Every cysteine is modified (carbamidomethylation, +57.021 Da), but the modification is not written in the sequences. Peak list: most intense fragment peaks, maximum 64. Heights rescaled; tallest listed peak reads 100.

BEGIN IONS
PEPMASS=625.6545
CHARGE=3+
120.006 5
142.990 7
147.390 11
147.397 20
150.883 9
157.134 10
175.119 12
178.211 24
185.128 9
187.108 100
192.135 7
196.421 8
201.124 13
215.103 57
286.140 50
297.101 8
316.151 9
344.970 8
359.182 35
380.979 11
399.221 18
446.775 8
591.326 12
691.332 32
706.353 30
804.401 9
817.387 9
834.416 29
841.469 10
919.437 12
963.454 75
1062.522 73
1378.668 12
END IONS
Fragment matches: 175.119 y1, 591.326 y4, 706.353 y5, 834.416 y6, 963.454 y7, 1062.522 y8, 215.103 b2, 286.140 b3, 399.221 b4, 359.182 y2-18, 817.387 y6-17, 187.108 a2, 157.134 internal-AL-28, 185.128 internal-AL, 201.124 internal-TV, 316.151 internal-VDT
Top hit: DVALVDTVVEQDTLW(ox)R (medium, 70%); alternatively something else (very low, 30%)
Measured neutral mass: 1873.942 Da

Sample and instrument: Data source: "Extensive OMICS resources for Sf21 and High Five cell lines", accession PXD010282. The study covers Spodoptera frugiperda and Trichoplusia ni. Sample details: strain: High Five; material: cells; extract: tryptic peptides, high pH reversed-phase prefractionated; method: MaxQuant Andromeda peak list, HCD FTMS. Enzyme: trypsin. Peaks come from MaxQuant's processed lists, in which most multiply charged fragments are given as 1+.